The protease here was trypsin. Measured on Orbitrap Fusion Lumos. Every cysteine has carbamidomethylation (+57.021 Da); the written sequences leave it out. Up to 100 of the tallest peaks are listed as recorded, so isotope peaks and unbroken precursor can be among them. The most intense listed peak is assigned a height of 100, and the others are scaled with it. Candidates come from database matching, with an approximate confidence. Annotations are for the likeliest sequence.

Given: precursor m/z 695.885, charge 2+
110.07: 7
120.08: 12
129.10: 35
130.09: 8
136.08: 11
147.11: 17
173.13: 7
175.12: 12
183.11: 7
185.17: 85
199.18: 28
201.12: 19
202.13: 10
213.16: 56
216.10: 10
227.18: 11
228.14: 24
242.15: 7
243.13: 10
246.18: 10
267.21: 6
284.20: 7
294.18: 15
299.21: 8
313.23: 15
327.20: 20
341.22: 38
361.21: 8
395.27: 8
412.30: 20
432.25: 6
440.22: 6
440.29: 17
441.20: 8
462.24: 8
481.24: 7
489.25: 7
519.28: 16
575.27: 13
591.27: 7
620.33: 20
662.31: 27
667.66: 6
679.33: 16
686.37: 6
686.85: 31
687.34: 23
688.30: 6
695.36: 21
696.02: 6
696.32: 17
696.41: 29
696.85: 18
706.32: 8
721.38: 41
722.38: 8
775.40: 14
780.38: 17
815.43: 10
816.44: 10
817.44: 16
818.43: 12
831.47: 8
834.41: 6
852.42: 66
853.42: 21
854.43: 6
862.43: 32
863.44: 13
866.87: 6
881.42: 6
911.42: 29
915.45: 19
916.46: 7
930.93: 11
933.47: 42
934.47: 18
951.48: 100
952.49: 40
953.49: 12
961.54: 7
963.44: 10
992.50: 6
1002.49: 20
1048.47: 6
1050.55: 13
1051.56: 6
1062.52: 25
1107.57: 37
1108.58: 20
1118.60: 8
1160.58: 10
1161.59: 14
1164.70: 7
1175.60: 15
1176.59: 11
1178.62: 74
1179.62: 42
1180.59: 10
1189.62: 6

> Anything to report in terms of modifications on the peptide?
No, none.

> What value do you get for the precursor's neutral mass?
By the relation M = (m/z − 1.00728) × 2, M is 1389.755 Da.

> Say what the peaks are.
* 147.11 = y1
* 246.18 = y2
* 361.21 = y3
* 519.28 = y5
* 620.33 = y6
* 721.38 = y7
* 852.42 = y8
* 951.48 = y9
* 1050.55 = y10
* 1107.57 = y11
* 1178.62 = y12
* 213.16 = b2
* 284.20 = b3
* 341.22 = b4
* 440.29 = b5
* 129.10 = y1-H2O
* 130.09 = y1-NH3
* 834.41 = y8-H2O
* 933.47 = y9-H2O
* 1161.59 = y12-NH3
* 185.17 = a2
* 313.23 = a4
* 412.30 = a5
* 228.14 = internal-AGV
* 242.15 = internal-LAG
* 327.20 = internal-AGVV
* 722.38 = y7 iso1
* 853.42 = y8 iso1
* 854.43 = y8 iso2
* 934.47 = y9-H2O iso1
* 952.49 = y9 iso1
* 953.49 = y9 iso2
* 1108.58 = y11 iso1
* 1179.62 = y12 iso1

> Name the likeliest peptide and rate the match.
{"VLAGVVMTTGTDVK": "99%"}
Probably co-isolated: QSLEASLAETEGR/2 at m/z 695.84, with y1 175.12, b2 216.10, y5 591.27, y6 662.31, y7 775.40, y8 862.43, y10 1062.52, y11 1175.60